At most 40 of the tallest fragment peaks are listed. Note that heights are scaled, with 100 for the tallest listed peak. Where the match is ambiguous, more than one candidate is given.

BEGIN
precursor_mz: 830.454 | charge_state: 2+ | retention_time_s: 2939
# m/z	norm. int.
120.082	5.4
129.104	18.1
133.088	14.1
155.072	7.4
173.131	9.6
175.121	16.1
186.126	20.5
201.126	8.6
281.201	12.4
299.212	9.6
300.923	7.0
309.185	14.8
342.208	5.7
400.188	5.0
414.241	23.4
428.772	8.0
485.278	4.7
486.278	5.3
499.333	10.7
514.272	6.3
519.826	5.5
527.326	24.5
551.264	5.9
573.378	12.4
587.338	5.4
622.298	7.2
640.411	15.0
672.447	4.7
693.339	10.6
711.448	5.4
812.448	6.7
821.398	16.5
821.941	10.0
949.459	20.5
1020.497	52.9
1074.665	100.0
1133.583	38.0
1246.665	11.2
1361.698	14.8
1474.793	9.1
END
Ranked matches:
* GKLDIIAQQAANFDR - 0.99
Formula: C72H118N22O23; Share of listed intensity explained: 59%; Protein: D-ribose ABC transporter substrate-binding protein (RAK27_09695, A0AAW9K6B9); Organism: Carnobacterium maltaromaticum; Order not shown by the fragments: G1-K2, N12-D14
Identified fragments: 1020.50 is y9 | 1133.58 is y10 | 527.33 is b5 | 414.24 is b4 | 186.13 is b2 | 949.46 is y8 | 821.40 is y7 | 175.12 is y1 | 640.41 is b6 | 1361.70 is y12 | 281.20 is b3-18 | 1246.67 is y11 | 499.33 is a5 | 693.34 is y6 | 821.94 is precursor-17(2+) | 299.21 is b3 | 1474.79 is y13 | 622.30 is y5 | 551.26 is y4 | 342.21 is internal LDI | 711.45 is b7 | 120.08 is imm(F)

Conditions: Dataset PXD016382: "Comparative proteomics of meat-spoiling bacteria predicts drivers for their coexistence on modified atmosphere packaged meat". The sample: material: bacterial cells; medium: meat simulation medium; time: exponential growth phase. Enzymatic digestion was performed using trypsin. Fragment spectra were generated by HCD and measured on Q Exactive HF-X.